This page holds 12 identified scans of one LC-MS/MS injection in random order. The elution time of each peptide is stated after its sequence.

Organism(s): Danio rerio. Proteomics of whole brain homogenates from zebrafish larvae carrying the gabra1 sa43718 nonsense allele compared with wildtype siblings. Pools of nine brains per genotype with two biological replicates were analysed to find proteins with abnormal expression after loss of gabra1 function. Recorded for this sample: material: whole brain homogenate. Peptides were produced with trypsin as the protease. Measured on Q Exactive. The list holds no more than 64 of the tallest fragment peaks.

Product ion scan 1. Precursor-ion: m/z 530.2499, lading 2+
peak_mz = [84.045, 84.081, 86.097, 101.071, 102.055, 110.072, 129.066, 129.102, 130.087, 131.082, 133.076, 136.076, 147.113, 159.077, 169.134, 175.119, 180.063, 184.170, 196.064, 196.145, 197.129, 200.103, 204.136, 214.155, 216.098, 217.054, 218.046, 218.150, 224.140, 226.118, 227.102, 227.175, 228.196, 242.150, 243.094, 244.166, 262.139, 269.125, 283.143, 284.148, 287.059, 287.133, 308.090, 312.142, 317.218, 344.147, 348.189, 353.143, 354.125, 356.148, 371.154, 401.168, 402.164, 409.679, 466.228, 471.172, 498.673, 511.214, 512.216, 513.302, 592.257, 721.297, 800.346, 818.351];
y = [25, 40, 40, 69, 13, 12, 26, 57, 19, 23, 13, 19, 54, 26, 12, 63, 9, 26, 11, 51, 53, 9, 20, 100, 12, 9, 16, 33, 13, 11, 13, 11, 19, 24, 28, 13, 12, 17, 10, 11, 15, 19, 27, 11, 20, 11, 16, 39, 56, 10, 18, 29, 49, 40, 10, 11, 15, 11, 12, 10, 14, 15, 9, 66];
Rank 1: QIPEEDSNK
Reliability: 99%
Marked peaks: 84.045: imm E-H2O | 84.081: imm K-NH3 | 86.097: imm L/I | 101.071: a1 | 102.055: imm E | 129.102: y1-H2O | 130.087: y1-NH3 | 147.113: y1 | 214.155: a2 | 224.140: b2-H2O | 242.150: b2 | 348.189: y3 | 356.148: internal PEE | 401.168: y7-NH3++ | 409.679: y7++ | 471.172: internal PEED | 592.257: y5 | 721.297: y6 | 800.346: y7-H2O | 818.351: y7
Elution time: 64.1 minutes

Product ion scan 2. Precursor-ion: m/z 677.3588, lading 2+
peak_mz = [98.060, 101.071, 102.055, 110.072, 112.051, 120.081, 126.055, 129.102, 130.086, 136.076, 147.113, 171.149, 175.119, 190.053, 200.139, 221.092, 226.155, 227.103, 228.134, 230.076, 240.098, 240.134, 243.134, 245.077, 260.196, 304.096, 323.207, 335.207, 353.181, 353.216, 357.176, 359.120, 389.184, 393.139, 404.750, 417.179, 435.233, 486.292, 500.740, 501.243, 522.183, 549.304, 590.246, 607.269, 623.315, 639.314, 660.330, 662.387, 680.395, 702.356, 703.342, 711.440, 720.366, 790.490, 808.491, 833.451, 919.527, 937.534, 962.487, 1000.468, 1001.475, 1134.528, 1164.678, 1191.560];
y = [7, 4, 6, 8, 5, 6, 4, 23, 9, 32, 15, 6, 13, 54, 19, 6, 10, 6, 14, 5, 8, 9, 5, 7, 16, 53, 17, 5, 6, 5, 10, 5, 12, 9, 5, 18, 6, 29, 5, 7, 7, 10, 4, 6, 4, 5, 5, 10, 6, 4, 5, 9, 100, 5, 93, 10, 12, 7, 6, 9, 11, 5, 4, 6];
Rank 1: [Acetyl]-M[Oxidation]NLEPPKPEIK
Reliability: 99%
Marked peaks: 102.055: imm E | 129.102: y1-H2O | 130.086: y1-NH3 | 147.113: y1 | 190.053: b1 | 200.139: internal NL-CO | 226.155: internal PK | 227.103: internal EP | 228.134: internal NL | 240.098: b2-CH4SO | 243.134: internal LE | 260.196: y2 | 304.096: b2 | 323.207: internal PPK | 353.181: b3-CH4SO | 357.176: internal NLE | 389.184: a3 | 404.750: y7++ | 417.179: b3 | 486.292: y4 | 549.304: internal PPKPE | 662.387: internal PPKPEI | 711.440: y6 | 808.491: y7 | 919.527: y8-H2O | 937.534: y8
Another precursor seems to contribute: YGGDEIPTSPYR/2 at m/z 677.82, with 175.119: y1 | 221.092: b2 | 393.139: b4 | 435.233: y3 | 522.183: b5 | 623.315: y5 | 720.366: y6 | 833.451: y7 | 962.487: y8 | 1191.560: y11
Elution time: 132.2 minutes

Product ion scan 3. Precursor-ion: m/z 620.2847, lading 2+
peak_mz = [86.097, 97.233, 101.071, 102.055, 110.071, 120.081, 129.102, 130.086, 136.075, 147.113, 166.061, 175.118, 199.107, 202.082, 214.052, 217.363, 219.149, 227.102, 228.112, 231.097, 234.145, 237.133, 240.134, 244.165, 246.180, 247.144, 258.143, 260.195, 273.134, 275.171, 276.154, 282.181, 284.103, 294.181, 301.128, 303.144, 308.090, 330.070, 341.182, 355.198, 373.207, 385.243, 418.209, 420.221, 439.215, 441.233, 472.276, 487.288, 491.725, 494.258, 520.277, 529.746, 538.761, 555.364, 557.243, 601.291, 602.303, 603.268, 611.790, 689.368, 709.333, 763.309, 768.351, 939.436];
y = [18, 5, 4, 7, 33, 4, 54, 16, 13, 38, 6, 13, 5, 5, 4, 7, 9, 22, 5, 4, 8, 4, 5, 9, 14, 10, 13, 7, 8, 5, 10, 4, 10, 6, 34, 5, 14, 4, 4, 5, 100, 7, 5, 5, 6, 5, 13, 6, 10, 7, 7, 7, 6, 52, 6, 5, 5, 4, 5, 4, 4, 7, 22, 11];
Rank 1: YHTEAQAYEK
Reliability: 99%
Marked peaks: 101.071: imm Q | 102.055: imm E | 110.071: imm H | 129.102: y1-H2O | 130.086: y1-NH3 | 136.075: imm Y | 147.113: y1 | 258.143: y2-H2O | 273.134: a2 | 276.154: y2 | 301.128: b2 | 439.215: y3 | 529.746: y9-H2O++ | 538.761: y9++ | 939.436: y8
Elution time: 80.3 minutes

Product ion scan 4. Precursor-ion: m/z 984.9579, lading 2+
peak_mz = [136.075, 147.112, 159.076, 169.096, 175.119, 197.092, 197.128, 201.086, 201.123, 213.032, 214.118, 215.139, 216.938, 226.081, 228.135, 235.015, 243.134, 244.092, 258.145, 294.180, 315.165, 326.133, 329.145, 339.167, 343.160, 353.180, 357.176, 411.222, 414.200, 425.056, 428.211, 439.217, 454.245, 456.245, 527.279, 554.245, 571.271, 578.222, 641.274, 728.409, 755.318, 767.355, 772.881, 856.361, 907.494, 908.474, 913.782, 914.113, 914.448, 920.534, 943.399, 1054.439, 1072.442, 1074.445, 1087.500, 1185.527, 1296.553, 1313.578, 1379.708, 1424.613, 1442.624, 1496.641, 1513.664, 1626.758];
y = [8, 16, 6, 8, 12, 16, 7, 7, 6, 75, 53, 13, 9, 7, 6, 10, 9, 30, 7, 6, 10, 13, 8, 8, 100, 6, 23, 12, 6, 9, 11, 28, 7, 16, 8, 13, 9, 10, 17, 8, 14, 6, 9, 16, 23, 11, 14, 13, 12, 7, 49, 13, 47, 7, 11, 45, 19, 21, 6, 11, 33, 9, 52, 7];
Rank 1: VNEIAEQLESTNSDYEK
Reliability: 99%
Marked peaks: 136.075: imm Y | 147.112: y1 | 197.092: b2-NH3 | 201.086: internal AE | 214.118: b2 | 215.139: internal EI-CO | 226.081: internal NE-H2O | 243.134: internal EI | 244.092: internal NE | 258.145: y2-H2O | 315.165: a3 | 326.133: b3-NH3 | 329.145: internal AEQ | 339.167: internal NEI-H2O | 343.160: b3 | 357.176: internal NEI | 428.211: internal NEIA | 439.217: y3 | 456.245: b4 | 527.279: b5 | 554.245: y4 | 641.274: y5 | 755.318: y6 | 767.355: b7-NH3 | 856.361: y7 | 943.399: y8 | 1054.439: y9-H2O | 1072.442: y9 | 1185.527: y10 | 1296.553: y11-NH3 | 1313.578: y11 | 1424.613: y12-H2O | 1442.624: y12 | 1496.641: y13-NH3 | 1513.664: y13 | 1626.758: y14
Elution time: 147.8 minutes

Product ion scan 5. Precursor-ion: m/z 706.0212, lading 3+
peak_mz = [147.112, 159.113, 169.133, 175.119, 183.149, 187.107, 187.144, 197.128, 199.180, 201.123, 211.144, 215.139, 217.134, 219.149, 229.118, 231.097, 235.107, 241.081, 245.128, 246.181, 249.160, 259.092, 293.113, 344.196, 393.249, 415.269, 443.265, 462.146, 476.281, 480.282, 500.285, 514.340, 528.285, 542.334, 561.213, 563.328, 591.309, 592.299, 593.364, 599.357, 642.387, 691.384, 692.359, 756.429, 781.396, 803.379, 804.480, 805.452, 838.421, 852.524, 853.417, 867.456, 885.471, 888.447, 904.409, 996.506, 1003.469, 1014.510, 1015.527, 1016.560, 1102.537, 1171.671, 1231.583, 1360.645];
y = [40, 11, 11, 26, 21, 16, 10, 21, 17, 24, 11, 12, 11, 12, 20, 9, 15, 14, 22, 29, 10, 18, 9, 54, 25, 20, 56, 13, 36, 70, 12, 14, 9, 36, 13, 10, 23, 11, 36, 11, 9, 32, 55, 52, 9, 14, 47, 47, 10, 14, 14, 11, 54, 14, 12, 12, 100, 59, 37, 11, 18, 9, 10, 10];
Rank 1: VPFVVGSSDDVEEYLSFVK
Reliability: 98%
Marked peaks: 147.112: y1 | 169.133: a2 | 197.128: b2 | 201.123: internal LS | 217.134: internal PF-CO | 229.118: internal VE | 231.097: internal EE-CO | 235.107: internal SF | 241.081: internal EE-H2O | 245.128: internal PF | 246.181: y2 | 259.092: internal EE | 293.113: internal EY | 344.196: b3 | 393.249: y3 | 415.269: a4 | 443.265: b4 | 480.282: y4 | 500.285: internal PFVVG | 514.340: a5 | 542.334: b5 | 593.364: y5 | 599.357: b6 | 756.429: y6 | 867.456: y7-H2O | 885.471: y7 | 888.447: b9 | 996.506: y8-H2O | 1003.469: b10 | 1014.510: y8 | 1102.537: b11 | 1231.583: b12
Elution time: 176.3 minutes

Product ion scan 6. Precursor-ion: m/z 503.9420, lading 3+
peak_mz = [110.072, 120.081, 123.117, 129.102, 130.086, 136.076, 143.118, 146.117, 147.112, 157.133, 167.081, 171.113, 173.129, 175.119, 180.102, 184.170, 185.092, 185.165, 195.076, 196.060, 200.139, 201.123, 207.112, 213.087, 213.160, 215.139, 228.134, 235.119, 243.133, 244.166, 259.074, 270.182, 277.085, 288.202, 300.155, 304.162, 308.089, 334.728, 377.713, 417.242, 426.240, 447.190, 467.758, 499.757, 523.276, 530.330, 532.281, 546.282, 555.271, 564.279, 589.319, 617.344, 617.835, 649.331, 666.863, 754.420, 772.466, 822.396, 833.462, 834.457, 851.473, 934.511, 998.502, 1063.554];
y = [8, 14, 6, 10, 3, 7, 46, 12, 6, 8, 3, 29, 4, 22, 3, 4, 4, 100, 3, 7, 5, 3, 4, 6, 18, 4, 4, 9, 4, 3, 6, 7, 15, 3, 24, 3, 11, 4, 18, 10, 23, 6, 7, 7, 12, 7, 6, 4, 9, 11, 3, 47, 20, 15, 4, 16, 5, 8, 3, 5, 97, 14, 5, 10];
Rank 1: LVGIEM[Oxidation]PHSLLER
Reliability: 99%
Marked peaks: 110.072: imm H | 143.118: internal GI-CO | 171.113: internal GI | 173.129: internal SL-CO | 175.119: y1 | 185.165: a2 | 201.123: internal SL | 213.160: b2 | 215.139: internal IE-CO | 235.119: internal PH | 243.133: internal IE | 259.074: internal EM[Oxidation]-H2O | 270.182: b3 | 277.085: internal EM[Oxidation] | 300.155: internal GIE | 304.162: y2 | 377.713: y6++ | 417.242: y3 | 426.240: y7++ | 447.190: internal GIEM[Oxidation] | 467.758: y8-CH4SO++ | 499.757: y8++ | 530.330: y4 | 532.281: y9-CH4SO++ | 555.271: y9-H2O++ | 564.279: y9++ | 649.331: y11++ | 754.420: y6 | 833.462: y7-H2O | 851.473: y7 | 934.511: y8-CH4SO | 998.502: y8 | 1063.554: y9-CH4SO
Elution time: 143.7 minutes

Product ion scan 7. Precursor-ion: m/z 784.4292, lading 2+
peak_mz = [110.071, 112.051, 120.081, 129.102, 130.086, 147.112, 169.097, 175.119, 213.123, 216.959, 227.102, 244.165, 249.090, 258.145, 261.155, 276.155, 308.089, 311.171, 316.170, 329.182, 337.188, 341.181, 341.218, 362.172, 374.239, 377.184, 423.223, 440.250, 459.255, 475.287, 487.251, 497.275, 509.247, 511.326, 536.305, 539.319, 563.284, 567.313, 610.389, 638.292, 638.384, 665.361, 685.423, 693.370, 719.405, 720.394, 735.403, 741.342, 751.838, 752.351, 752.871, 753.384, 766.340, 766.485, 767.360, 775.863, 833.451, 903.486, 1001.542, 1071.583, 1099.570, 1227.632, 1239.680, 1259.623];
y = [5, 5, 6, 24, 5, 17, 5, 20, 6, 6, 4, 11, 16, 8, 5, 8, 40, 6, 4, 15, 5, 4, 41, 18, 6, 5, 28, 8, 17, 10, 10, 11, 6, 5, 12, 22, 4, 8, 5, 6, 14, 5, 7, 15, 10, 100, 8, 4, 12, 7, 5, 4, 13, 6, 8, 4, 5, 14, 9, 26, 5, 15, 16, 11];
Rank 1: KAEPAPAPAPAPEPPK
Reliability: 99%
Marked peaks: 129.102: y1-H2O | 130.086: y1-NH3 | 147.112: y1 | 169.097: internal PA | 227.102: internal EP | 244.165: y2 | 311.171: b3-H2O | 329.182: b3 | 337.188: internal PAPA | 341.218: y3 | 497.275: b5 | 563.284: internal PAPAPE | 567.313: y5 | 665.361: b7 | 735.403: y7 | 833.451: b9 | 903.486: y9 | 1001.542: b11 | 1071.583: y11 | 1227.632: b13 | 1239.680: y13
Elution time: 95.6 minutes

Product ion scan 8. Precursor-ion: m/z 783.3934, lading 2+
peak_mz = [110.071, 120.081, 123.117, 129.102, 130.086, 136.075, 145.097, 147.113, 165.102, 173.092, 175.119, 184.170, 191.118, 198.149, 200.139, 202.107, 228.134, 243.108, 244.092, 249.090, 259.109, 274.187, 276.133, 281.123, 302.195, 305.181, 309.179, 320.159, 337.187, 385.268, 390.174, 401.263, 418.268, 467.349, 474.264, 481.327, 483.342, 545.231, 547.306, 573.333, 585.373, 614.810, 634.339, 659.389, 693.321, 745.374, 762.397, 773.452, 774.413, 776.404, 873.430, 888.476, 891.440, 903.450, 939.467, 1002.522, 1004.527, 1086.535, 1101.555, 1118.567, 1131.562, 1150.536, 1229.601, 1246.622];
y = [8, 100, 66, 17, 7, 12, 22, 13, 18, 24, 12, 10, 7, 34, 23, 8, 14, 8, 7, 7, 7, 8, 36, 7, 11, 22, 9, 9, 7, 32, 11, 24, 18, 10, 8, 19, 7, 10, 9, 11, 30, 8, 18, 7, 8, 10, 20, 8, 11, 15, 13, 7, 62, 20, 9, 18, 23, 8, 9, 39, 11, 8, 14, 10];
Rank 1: TAFQNIEQSELGTK
Reliability: 99%
Marked peaks: 120.081: imm F | 129.102: y1-H2O | 130.086: y1-NH3 | 145.097: a2 | 147.113: y1 | 173.092: b2 | 200.139: internal NI-CO | 228.134: internal NI | 243.108: internal QN | 276.133: internal FQ | 305.181: y3 | 320.159: b3 | 390.174: internal FQN | 418.268: y4 | 545.231: b5-NH3 | 547.306: y5 | 614.810: y11-H2O++ | 634.339: y6 | 745.374: y7-NH3 | 762.397: y7 | 873.430: y8-H2O | 891.440: y8 | 1004.527: y9 | 1118.567: y10 | 1229.601: y11-NH3 | 1246.622: y11
Elution time: 146.0 minutes

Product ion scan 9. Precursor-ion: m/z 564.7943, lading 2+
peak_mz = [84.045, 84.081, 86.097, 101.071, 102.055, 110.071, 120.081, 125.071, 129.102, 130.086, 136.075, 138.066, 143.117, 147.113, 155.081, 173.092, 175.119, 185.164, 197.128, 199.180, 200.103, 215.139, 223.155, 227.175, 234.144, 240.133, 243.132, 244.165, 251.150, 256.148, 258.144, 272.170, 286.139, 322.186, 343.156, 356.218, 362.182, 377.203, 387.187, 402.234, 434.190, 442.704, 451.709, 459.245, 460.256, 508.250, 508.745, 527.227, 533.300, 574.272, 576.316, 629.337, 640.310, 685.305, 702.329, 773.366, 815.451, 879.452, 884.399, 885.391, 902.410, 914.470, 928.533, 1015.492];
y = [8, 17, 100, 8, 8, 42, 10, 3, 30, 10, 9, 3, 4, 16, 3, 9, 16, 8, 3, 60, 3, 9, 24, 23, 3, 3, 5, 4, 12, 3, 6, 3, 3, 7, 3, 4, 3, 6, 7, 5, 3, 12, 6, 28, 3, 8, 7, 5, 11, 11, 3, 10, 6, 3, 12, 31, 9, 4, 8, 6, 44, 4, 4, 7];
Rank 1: LLEAQDHFR
Reliability: 99%
Marked peaks: 84.045: imm E-H2O | 86.097: imm L/I | 101.071: imm Q | 102.055: imm E | 110.071: imm H | 120.081: imm F | 175.119: y1 | 199.180: a2 | 200.103: internal AQ | 215.139: internal LE-CO | 227.175: b2 | 243.132: internal LE | 322.186: y2 | 343.156: y5-NH3++ | 356.218: b3 | 387.187: y6++ | 442.704: y7-H2O++ | 451.709: y7++ | 459.245: y3 | 508.250: y8++ | 574.272: y4 | 685.305: y5-NH3 | 702.329: y5 | 773.366: y6 | 884.399: y7-H2O | 885.391: y7-NH3 | 902.410: y7 | 1015.492: y8
Elution time: 106.8 minutes

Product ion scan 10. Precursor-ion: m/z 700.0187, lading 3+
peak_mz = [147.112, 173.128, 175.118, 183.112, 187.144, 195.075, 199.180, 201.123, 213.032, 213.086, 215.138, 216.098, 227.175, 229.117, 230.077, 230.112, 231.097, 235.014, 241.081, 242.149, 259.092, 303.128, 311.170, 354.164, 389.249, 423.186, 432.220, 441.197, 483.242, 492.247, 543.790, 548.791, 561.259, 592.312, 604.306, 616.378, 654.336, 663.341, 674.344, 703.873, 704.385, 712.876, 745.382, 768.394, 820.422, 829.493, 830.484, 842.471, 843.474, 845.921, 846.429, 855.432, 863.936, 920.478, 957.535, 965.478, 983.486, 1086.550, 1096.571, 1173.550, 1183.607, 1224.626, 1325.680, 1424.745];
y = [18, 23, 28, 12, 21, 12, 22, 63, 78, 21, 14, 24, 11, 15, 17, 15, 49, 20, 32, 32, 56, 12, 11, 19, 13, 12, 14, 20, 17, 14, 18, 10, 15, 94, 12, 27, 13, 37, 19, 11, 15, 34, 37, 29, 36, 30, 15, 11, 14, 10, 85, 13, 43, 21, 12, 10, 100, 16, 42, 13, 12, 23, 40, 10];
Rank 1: EELSSQVTQLHTALEQER
Reliability: 99%
Marked peaks: 173.128: internal LS-CO | 175.118: y1 | 183.112: internal LS-H2O | 201.123: internal LS | 216.098: internal SQ | 230.112: internal TQ | 231.097: a2 | 241.081: b2-H2O | 242.149: internal QL | 259.092: b2 | 303.128: internal SSQ | 354.164: b3-H2O | 432.220: y3 | 441.197: b4-H2O | 483.242: y8-H2O++ | 492.247: y8++ | 548.791: y9++ | 561.259: y4 | 604.306: y10-NH3++ | 654.336: y11-H2O++ | 663.341: y11++ | 674.344: y5 | 703.873: y12-H2O++ | 712.876: y12++ | 745.382: y6 | 768.394: y13-NH3++ | 820.422: y14++ | 846.429: y7 | 863.936: y15++ | 920.478: y16++ | 965.478: y8-H2O | 983.486: y8 | 1096.571: y9 | 1224.626: y10 | 1325.680: y11 | 1424.745: y12
Elution time: 150.2 minutes

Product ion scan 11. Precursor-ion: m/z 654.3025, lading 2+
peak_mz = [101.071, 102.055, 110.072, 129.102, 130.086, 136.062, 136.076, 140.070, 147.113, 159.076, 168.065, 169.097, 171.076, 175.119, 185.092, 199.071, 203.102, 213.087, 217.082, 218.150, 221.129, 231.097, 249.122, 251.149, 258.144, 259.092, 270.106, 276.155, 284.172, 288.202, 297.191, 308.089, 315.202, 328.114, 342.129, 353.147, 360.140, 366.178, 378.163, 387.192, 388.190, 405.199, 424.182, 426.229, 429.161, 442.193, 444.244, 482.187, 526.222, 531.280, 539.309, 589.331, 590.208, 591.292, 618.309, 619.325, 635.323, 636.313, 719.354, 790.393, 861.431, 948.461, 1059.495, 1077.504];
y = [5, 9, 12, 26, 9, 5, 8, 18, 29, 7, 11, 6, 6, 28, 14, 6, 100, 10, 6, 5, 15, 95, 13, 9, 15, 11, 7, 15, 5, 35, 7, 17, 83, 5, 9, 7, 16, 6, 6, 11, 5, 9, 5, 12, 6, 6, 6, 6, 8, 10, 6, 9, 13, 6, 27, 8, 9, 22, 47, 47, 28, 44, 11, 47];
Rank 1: TEESAATSSEPAK
Reliability: 99%
Marked peaks: 102.055: imm E | 129.102: y1-H2O | 130.086: y1-NH3 | 147.113: y1 | 159.076: internal SA | 169.097: internal PA | 199.071: internal ES-H2O | 203.102: a2 | 213.087: b2-H2O | 217.082: internal ES | 218.150: y2 | 231.097: b2 | 259.092: internal EE | 297.191: y3-H2O | 315.202: y3 | 342.129: b3-H2O | 360.140: b3 | 426.229: y4-H2O | 429.161: b4-H2O | 444.244: y4 | 531.280: y5 | 618.309: y6 | 719.354: y7 | 790.393: y8 | 861.431: y9 | 948.461: y10 | 1059.495: y11-H2O | 1077.504: y11
Elution time: 56.7 minutes

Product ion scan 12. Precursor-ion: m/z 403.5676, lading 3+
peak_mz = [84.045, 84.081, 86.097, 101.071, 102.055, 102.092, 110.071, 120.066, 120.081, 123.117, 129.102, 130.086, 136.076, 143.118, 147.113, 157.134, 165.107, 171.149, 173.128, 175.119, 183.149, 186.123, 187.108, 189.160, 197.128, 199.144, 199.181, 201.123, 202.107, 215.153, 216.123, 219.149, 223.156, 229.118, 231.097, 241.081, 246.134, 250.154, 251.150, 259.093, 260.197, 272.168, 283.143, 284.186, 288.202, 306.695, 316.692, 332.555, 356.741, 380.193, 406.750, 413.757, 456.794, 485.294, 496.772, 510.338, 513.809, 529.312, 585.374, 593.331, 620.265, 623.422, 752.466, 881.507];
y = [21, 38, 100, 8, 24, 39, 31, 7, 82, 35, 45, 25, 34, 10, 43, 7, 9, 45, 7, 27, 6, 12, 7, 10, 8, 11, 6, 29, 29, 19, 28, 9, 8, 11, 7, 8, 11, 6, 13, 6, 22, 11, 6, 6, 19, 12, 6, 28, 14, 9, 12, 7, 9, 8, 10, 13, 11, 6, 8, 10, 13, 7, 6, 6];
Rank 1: VVEEEIHILK
Reliability: 99%
Marked peaks: 84.045: imm E-H2O | 84.081: imm K-NH3 | 86.097: imm L/I | 102.055: imm E | 110.071: imm H | 129.102: y1-H2O | 130.086: y1-NH3 | 147.113: y1 | 171.149: a2 | 199.144: b2 | 260.197: y2 | 380.193: internal EIH | 496.772: y8-H2O++ | 510.338: y4 | 623.422: y5 | 752.466: y6 | 881.507: y7
Elution time: 128.1 minutes